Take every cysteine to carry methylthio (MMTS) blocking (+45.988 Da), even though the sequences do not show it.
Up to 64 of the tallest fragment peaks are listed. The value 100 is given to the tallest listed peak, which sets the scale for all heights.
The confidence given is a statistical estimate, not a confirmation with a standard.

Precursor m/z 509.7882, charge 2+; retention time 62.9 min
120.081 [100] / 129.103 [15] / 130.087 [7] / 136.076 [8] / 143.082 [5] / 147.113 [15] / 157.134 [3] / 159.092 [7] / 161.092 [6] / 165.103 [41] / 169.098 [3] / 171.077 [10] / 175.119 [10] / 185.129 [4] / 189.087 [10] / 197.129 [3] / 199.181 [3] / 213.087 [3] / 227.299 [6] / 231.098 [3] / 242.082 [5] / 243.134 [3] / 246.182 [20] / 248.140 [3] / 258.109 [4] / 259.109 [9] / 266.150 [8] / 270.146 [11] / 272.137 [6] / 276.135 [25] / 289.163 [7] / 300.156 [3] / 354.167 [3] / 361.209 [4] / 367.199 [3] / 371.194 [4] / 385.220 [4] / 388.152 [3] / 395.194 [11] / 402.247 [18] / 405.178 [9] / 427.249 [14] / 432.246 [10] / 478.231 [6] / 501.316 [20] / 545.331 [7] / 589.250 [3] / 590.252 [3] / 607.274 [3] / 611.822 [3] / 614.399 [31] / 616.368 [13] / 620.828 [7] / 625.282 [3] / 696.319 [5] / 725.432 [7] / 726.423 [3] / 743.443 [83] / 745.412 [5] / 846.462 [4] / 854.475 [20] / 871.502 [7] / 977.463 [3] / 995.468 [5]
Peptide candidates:
#1 FQELVLNR | 99%
Chemical formula: C46H75N13O13
Theoretical neutral mass: 1017.5607 Da
Explained intensity: 57%
Bond coverage: 7 of 7
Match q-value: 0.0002
Residues whose order the peaks leave open: none
Fragment assignments:
120.081 [100] imm(F) / 129.103 [15] ? / 130.087 [7] ? / 136.076 [8] ? / 143.082 [5] ? / 147.113 [15] ? / 157.134 [3] ? / 159.092 [7] ? / 161.092 [6] ? / 165.103 [41] ? / 169.098 [3] ? / 171.077 [10] ? / 175.119 [10] y1 / 185.129 [4] ? / 189.087 [10] ? / 197.129 [3] ? / 199.181 [3] ? / 213.087 [3] ? / 227.299 [6] ? / 231.098 [3] ? / 242.082 [5] ? / 243.134 [3] internal-EL / 246.182 [20] ? / 248.140 [3] a2 / 258.109 [4] internal-QE / 259.109 [9] b2-NH3 / 266.150 [8] ? / 270.146 [11] ? / 272.137 [6] y2-NH3 / 276.135 [25] b2 / 289.163 [7] y2 / 300.156 [3] ? / 354.167 [3] ? / 361.209 [4] ? / 367.199 [3] ? / 371.194 [4] internal-QEL / 385.220 [4] y3-NH3 / 388.152 [3] b3-NH3 / 395.194 [11] ? / 402.247 [18] y3 / 405.178 [9] b3 / 427.249 [14] y7-H2O^2 / 432.246 [10] ? / 478.231 [6] ? / 501.316 [20] y4 / 545.331 [7] ? / 589.250 [3] ? / 590.252 [3] ? / 607.274 [3] ? / 611.822 [3] ? / 614.399 [31] y5 / 616.368 [13] ? / 620.828 [7] ? / 625.282 [3] ? / 696.319 [5] ? / 725.432 [7] y6-H2O / 726.423 [3] y6-NH3 / 743.443 [83] y6 / 745.412 [5] ? / 846.462 [4] ? / 854.475 [20] y7-NH3 / 871.502 [7] y7 / 977.463 [3] ? / 995.468 [5] ?

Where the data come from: The sample was taken from Arabidopsis thaliana. Sample conditions: strain: Col-0; material: seedlings, 7-day-old; extract: streptavidin pull-down of biotinylated proteins, on-bead trypsin digest. The enzyme used for digestion was trypsin. Spectra were acquired by HCD fragmentation; the instrument was Orbitrap Exploris 480.